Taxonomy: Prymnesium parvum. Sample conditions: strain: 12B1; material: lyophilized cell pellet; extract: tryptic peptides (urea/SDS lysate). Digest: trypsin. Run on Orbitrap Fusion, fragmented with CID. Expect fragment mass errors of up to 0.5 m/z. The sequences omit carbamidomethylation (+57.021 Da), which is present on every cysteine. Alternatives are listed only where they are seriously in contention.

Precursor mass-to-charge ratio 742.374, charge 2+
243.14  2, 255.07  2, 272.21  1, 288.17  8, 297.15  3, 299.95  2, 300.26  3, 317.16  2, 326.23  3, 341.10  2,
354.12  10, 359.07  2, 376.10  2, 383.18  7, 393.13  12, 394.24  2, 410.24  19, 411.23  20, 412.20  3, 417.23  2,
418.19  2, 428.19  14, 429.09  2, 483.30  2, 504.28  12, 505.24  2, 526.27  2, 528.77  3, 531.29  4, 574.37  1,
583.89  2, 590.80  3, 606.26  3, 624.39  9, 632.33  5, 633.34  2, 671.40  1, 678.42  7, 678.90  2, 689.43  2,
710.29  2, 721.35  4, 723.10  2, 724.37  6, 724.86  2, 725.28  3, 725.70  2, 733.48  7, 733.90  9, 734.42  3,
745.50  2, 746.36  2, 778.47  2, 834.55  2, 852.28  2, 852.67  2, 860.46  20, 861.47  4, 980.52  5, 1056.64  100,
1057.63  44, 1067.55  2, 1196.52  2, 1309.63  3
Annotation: y2 +LR at 288.17 | y3 +E at 417.23 | y4 +S at 504.28 | y5 +Q at 632.33 | y7 +DL at 860.46 | y9 +PV at 1056.64 | y9(2+) at 528.77 | y13(2+) at 678.42 | b4 at 243.14 | b5 +G at 300.26 | b6 +Q at 428.19 | b8 +PV at 624.39 | b11 +DLQ at 980.52 | b12 +S at 1067.55 | b13 +E at 1196.52 | b14 +L at 1309.63 | b6-H2O at 410.24 | b6-NH3 at 411.23 | b8-H2O at 606.26 | b9-H2O at 721.35 | precursor-H2O(2+) at 733.48 | b6-NH3+i at 412.20 | b6+i at 429.09 | y4+i at 505.24 | y5+i at 633.34 | y7+i at 861.47 | y9+i at 1057.63
Call: GAGGGQPVDLQSELR (99%)
Monoisotopic mass: 1482.7427 Da
Matched intensity: 74%
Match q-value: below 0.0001
From protein: Ras-GAP domain-containing protein (AB1Y20_012070, A0AB34IN32)
Residues: 1441-1455
Taxon: Prymnesium parvum